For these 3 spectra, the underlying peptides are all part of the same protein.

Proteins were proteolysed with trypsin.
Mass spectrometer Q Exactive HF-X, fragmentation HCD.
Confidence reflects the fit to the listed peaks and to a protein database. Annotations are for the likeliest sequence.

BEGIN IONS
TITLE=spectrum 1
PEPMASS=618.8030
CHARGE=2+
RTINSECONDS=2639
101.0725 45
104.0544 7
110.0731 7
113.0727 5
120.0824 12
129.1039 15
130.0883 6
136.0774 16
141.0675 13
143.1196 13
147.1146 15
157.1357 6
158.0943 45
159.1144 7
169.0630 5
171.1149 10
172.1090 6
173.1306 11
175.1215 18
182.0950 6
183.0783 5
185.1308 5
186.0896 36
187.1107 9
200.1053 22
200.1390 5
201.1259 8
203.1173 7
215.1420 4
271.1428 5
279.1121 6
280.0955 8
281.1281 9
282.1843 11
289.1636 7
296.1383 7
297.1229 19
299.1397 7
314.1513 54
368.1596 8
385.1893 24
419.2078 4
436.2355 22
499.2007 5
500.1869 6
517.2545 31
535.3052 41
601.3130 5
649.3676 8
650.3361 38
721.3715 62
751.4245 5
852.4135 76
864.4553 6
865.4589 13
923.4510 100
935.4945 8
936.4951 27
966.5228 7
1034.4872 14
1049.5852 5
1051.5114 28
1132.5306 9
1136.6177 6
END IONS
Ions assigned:
| m/z | ion |
|---|---|
| 101.0725 | immonium Q |
| 104.0544 | immonium M |
| 120.0824 | immonium F |
| 158.0943 | a2 |
| 169.0630 | b2-NH3 |
| 172.1090 | internal AQ-CO |
| 175.1215 | y1 |
| 186.0896 | b2 |
| 200.1053 | internal AQ |
| 271.1428 | internal AQA |
| 289.1636 | y2 |
| 296.1383 | b3-H2O |
| 297.1229 | b3-NH3 |
| 314.1513 | b3 |
| 368.1596 | b4-NH3 |
| 385.1893 | b4 |
| 419.2078 | y3-NH3 |
| 436.2355 | y3 |
| 499.2007 | b5-NH3 |
| 517.2545 | y9-H2O++ |
| 535.3052 | y4 |
| 650.3361 | y5 |
| 721.3715 | y6 |
| 852.4135 | y7 |
| 923.4510 | y8 |
| 1034.4872 | y9-NH3 |
| 1051.5114 | y9 |
Proposed peptide: NAQAMADVFNR
Probability correct: 0.99
Also possible: nothing close

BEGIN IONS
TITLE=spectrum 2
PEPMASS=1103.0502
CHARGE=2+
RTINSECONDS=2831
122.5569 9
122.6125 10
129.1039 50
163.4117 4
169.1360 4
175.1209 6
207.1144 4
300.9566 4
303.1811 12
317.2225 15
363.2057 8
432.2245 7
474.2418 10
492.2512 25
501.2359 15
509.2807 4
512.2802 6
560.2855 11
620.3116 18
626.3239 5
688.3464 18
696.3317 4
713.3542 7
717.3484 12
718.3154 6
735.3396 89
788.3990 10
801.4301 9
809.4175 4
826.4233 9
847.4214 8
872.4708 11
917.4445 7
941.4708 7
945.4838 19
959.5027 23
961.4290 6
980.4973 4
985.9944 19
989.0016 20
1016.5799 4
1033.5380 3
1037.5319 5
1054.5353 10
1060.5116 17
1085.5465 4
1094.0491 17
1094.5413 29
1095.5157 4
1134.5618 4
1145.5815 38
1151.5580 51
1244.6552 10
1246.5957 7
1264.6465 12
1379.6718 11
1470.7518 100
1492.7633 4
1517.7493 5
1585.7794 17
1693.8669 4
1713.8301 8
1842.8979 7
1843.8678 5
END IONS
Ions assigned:
| m/z | ion |
|---|---|
| 175.1209 | y1 |
| 207.1144 | a2 |
| 303.1811 | y3 |
| 363.2057 | b3 |
| 432.2245 | y4 |
| 474.2418 | b4-H2O |
| 492.2512 | b4 |
| 501.2359 | internal KEQD |
| 560.2855 | y5 |
| 620.3116 | b5 |
| 688.3464 | y6 |
| 718.3154 | b6-NH3 |
| 735.3396 | b6 |
| 801.4301 | y7 |
| 872.4708 | y8 |
| 959.5027 | y9 |
| 961.4290 | b8 |
| 985.9944 | y17++ |
| 1060.5116 | b9 |
| 1094.0491 | parent-H2O++ |
| 1094.5413 | parent-NH3++ |
| 1145.5815 | y10 |
| 1244.6552 | y11 |
| 1246.5957 | b10 |
| 1470.7518 | y13 |
| 1517.7493 | b13 |
| 1585.7794 | y14 |
| 1713.8301 | y15 |
| 1842.8979 | y16 |
Proposed peptide: SFKEQDPEVWSAIQQEGAR
Probability correct: 0.99
Also possible: nothing close

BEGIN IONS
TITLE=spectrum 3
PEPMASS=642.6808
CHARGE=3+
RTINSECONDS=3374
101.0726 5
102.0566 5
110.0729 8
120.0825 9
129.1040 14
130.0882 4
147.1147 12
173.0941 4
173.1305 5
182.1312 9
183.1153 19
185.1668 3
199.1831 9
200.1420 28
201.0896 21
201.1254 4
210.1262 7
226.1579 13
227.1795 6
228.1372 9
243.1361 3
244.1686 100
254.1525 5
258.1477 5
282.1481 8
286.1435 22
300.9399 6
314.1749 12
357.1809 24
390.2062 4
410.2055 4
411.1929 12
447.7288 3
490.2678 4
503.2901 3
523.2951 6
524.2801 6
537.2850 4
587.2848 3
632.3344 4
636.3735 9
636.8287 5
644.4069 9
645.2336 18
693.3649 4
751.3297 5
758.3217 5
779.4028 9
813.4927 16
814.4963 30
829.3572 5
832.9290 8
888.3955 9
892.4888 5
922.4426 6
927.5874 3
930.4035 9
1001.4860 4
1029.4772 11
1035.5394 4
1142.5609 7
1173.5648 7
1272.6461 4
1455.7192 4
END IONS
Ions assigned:
| m/z | ion |
|---|---|
| 101.0726 | a1 |
| 102.0566 | immonium E |
| 110.0729 | immonium H |
| 129.1040 | y1-H2O |
| 130.0882 | y1-NH3 |
| 147.1147 | y1 |
| 173.0941 | internal TA |
| 173.1305 | internal VT-CO |
| 183.1153 | internal VT-H2O |
| 199.1831 | internal LI-CO |
| 200.1420 | a2 |
| 201.0896 | internal AE |
| 201.1254 | internal VT |
| 210.1262 | b2-H2O |
| 226.1579 | y2-H2O |
| 227.1795 | internal LI |
| 228.1372 | b2 |
| 243.1361 | internal EL |
| 244.1686 | y2 |
| 282.1481 | b3-NH3 |
| 314.1749 | internal AEL |
| 410.2055 | b4-H2O |
| 411.1929 | b4-NH3 |
| 523.2951 | b5-H2O |
| 524.2801 | b5-NH3 |
| 587.2848 | y10++ |
| 636.3735 | b6-H2O |
| 636.8287 | y11++ |
| 693.3649 | y12++ |
| 751.3297 | y6 |
| 832.9290 | b15-H2O++ |
| 888.3955 | y7 |
| 1001.4860 | y8 |
| 1173.5648 | y10 |
| 1272.6461 | y11 |
Proposed peptide: QVAELIVTAIHNYDDPK
Probability correct: 0.99
Also possible: nothing close
Likely interfering peptide: DGLAIPLITQNK, 2+, precursor 641.88. Ions: b3 286.1435, b4 357.1809, y4 490.2678, y7 813.4927

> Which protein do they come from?
Serine hydroxymethyltransferase (glyA, A0AB35G0V5, Leuconostoc gelidum).

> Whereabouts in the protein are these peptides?
SFKEQDPEVWSAIQQEGAR (2-20), NAQAMADVFNR (287-297), QVAELIVTAIHNYDDPK (375-391).

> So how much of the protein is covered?
47 of the 410 residues, or 11%.